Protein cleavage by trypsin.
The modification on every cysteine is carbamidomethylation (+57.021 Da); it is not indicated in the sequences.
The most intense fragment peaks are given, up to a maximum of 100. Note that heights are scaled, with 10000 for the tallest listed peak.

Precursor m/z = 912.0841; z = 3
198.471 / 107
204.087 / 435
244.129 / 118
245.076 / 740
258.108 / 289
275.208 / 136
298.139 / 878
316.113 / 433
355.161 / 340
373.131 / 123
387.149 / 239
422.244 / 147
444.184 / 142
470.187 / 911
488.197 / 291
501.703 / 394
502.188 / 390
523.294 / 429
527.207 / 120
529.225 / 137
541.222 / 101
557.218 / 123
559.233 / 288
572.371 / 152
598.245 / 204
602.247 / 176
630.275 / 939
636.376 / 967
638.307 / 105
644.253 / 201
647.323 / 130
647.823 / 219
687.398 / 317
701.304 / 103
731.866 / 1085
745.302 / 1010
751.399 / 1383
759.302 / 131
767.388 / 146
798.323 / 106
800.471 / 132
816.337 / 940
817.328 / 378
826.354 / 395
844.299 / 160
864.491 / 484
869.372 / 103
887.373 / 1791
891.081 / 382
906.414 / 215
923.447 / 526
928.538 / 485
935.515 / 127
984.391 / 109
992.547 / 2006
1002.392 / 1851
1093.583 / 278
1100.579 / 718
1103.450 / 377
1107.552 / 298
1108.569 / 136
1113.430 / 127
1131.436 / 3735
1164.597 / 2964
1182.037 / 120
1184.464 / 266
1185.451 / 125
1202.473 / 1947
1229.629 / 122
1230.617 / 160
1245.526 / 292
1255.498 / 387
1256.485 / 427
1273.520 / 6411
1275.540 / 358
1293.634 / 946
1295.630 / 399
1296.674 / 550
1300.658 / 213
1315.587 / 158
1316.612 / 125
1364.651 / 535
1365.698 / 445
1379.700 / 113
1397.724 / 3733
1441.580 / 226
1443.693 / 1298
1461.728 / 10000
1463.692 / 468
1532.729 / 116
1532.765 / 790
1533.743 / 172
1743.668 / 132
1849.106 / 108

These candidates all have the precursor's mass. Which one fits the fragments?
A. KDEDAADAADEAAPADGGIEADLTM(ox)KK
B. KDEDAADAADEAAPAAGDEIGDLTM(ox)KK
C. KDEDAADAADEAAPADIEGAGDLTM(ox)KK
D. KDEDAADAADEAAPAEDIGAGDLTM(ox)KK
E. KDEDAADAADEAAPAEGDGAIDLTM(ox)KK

It is E, KDEDAADAADEAAPAEGDGAIDLTM(ox)KK. Matched b and y ion counts: 24 for A, 24 for B, 24 for C, 25 for D and 29 for E.

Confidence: almost certain, 99%
Matched peaks: b2 (244.129); internal DE (245.076); internal DAA (258.108); y2 (275.208); internal PAE (298.139); internal EDA (316.113); b3-H2O (355.161); internal EDAA (387.149); y3 (422.244); b9^2 (444.184); b4-H2O (470.187); b4 (488.197); b10^2 (501.703); y4 (523.294); internal PAEGDG (527.207); b5-H2O (541.222); b11-H2O^2 (557.218); b5 (559.233); b6 (630.275); y5 (636.376); y12-H2O^2 (638.307); y12^2 (647.323); y6-CH4SO (687.398); b7 (745.302); y6 (751.399); b8-H2O (798.323); b8 (816.337); y7 (864.491); b9-H2O (869.372); b9 (887.373); precursor-NH3^3 (906.414); y8 (935.515); b10-H2O (984.391); y9 (992.547); b10 (1002.392); a11 (1103.450); y10 (1107.552); b11-H2O (1113.430); b11 (1131.436); y11 (1164.597); b12-H2O (1184.464); b12-NH3 (1185.451); b12 (1202.473); y12-CH4SO (1229.629); a13 (1245.526); b13-H2O (1255.498); b13-NH3 (1256.485); b13 (1273.520); y12 (1293.634); y13 (1364.651); y14-CH4SO (1397.724); b15 (1441.580); y14-H2O (1443.693); y14 (1461.728); y15 (1532.765)